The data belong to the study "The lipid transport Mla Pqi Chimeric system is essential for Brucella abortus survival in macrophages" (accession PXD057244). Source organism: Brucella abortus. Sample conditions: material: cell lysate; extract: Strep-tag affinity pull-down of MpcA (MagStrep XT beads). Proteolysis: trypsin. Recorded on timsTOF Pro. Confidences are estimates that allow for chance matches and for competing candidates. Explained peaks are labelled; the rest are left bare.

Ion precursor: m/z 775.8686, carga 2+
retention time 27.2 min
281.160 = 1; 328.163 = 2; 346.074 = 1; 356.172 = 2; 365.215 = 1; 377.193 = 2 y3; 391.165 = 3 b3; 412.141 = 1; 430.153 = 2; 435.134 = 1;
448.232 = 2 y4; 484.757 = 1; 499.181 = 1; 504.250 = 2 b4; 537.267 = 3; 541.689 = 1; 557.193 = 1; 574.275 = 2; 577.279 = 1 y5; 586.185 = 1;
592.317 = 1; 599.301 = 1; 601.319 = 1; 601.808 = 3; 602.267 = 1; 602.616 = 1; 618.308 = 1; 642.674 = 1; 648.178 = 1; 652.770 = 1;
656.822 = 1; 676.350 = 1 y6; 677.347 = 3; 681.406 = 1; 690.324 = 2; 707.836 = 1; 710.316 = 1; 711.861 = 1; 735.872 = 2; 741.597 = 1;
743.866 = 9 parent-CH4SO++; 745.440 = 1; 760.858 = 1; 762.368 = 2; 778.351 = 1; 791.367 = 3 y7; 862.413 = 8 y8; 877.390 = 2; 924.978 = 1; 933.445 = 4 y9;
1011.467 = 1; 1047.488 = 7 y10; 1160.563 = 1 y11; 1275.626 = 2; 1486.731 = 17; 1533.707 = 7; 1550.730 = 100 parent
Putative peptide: M[Oxidation]KDLNAADVEAAMR, 99%
Monoisotopic mass: 1549.7229 Da
Bond coverage: 9 of 13
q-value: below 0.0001
Protein's organism: Brucella abortus